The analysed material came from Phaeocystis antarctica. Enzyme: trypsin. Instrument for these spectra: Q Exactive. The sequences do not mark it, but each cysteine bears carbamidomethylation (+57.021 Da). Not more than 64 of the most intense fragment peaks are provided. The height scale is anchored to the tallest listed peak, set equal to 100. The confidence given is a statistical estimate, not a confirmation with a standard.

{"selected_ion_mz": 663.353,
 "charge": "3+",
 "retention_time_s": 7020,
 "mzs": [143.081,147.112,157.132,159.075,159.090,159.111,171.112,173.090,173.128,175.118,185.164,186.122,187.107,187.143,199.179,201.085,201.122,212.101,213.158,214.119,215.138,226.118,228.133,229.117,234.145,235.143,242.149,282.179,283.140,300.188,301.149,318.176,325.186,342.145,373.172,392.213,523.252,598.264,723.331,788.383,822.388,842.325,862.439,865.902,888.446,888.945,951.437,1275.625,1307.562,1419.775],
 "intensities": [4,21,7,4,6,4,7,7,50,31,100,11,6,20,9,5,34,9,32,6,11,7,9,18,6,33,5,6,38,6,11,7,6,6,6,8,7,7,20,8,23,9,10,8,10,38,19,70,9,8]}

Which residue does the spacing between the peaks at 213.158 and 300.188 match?
Difference 87.030, in line with serine (S) (residue mass 87.032).

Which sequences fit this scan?
* LVSIDGKPNIEVEAMGSTK - confident, 99%

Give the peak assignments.
147.112 = y1; 159.111 = VS-CO internal; 173.090 = EA-CO internal; 173.128 = SI-CO internal; 185.164 = a2; 186.122 = GK internal; 187.107 = VS internal; 201.085 = EA internal; 201.122 = SI internal; 212.101 = PN internal; 213.158 = b2; 228.133 = NI internal; 229.117 = ID internal; 282.179 = b3-H2O; 300.188 = b3; 301.149 = DGK internal; 325.186 = PNI internal; 373.172 = SIDG internal; 392.213 = y4; 523.252 = y5; 723.331 = y7; 788.383 = y15++; 822.388 = y8; 862.439 = b17-NH3++; 888.446 = y17++; 951.437 = y9; 1275.625 = y12

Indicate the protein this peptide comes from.
Uncharacterized protein (PANT1444_LOCUS8548, A0A7S0EII7), residues 135 to 153.

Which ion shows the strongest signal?
The ion a2 gives the peak at m/z 185.164; it corresponds to the first 2 residues (LV), charge 1+, minus CO.

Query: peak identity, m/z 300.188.
The identity of the m/z 300.188 peak is b3: the first 3 residues (LVS), charge 1+.